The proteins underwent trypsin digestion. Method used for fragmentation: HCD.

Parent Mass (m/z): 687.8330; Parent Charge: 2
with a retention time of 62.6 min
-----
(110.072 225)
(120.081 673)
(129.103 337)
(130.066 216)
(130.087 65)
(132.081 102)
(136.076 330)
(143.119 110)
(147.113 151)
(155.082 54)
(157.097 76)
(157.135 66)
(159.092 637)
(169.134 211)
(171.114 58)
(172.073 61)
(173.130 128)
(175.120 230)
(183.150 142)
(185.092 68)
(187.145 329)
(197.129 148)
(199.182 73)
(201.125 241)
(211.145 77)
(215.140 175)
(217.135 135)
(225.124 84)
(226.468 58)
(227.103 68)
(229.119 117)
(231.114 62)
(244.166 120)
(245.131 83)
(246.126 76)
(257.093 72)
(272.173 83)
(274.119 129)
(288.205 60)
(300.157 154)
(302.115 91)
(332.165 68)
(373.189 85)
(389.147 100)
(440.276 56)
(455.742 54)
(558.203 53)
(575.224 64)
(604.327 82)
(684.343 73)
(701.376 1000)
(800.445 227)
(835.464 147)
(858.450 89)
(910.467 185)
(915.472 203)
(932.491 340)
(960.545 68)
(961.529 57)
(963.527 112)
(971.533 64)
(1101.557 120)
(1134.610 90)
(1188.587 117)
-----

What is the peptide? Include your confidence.
#1 WSWDVPGFQPR (prob. 99%)

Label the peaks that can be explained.
120.081 immonium F, 159.092 immonium W, 175.120 y1, 246.126 a2, 272.173 y2, 274.119 b2, 373.189 int(FQP), 389.147 int(SWD), 575.224 b4, 604.327 y5, 684.343 y6-NH3, 701.376 y6, 800.445 y7, 915.472 y8, 1101.557 y9, 1188.587 y10

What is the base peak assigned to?
The peak at m/z 701.376 is assigned to y6, which represents the last 6 residues (PGFQPR), charge 1+.

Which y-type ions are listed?
y1, y2, y5, y6, y7, y8, y9 and y10.